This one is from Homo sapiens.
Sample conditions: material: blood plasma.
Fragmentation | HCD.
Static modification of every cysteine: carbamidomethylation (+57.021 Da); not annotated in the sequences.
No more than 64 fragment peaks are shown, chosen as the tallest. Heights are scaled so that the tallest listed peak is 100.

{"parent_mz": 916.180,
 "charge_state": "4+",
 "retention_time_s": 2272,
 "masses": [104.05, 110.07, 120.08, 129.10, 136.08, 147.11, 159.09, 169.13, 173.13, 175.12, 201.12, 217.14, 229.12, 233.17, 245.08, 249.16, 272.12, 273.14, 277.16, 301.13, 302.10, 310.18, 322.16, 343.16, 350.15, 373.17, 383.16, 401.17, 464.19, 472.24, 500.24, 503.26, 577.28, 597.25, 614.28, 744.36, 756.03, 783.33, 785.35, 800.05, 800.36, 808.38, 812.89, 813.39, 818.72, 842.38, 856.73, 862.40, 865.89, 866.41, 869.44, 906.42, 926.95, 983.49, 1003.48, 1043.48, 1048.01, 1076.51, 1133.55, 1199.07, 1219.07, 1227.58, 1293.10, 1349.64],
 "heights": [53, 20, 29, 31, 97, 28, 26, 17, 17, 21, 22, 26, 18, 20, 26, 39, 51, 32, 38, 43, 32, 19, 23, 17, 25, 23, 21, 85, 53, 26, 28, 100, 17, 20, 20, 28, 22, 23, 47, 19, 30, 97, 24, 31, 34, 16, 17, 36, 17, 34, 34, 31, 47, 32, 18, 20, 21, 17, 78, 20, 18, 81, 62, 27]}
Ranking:
  VGDEVNWYLMGMGNEIDLHTVHFHGHSFQYK selected as M+1 (0.90)
Chemical formula: C166H234N44O47S2
Bonds covered: 20 of 30
Species: Homo sapiens
Measured neutral mass: 3660.691 Da (M+1 peak)
Ions assigned: M immonium = 104.05, H immonium = 110.07, F immonium = 120.08, a2 = 129.10, Y immonium = 136.08, y1 = 147.11, W immonium = 159.09, internal-TV-CO = 173.13, internal-TV = 201.12, internal-EV = 229.12, internal-DE = 245.08, internal-YL-CO = 249.16, b3 = 272.12, internal-NW-CO = 273.14, internal-YL = 277.16, internal-NW = 301.13, internal-GDE = 302.10, y2 = 310.18, internal-WY-CO = 322.16, internal-EVN = 343.16, internal-WY = 350.15, a4 = 373.17, b4-H2O = 383.16, b4 = 401.17, internal-NWY = 464.19, a5 = 472.24, b5 = 500.24, internal-NWYL = 577.28, b6-NH3 = 597.25, b6 = 614.28, y12++ = 744.36, y19+++ = 756.03, b7-NH3 = 783.33, b7 = 800.36, y13++ = 812.89, y13++ iso1 = 813.39, y21+++ = 818.72, y22+++ = 862.40, y7 = 866.41, y14++ = 869.44, y15++ = 926.95, y16++ = 983.49, y8 = 1003.48, y17++ = 1048.01, b9 = 1076.51, y19++ = 1133.55, y20++ = 1199.07, y21-NH3++ = 1219.07, y21++ = 1227.58, y22++ = 1293.10, y23++ = 1349.64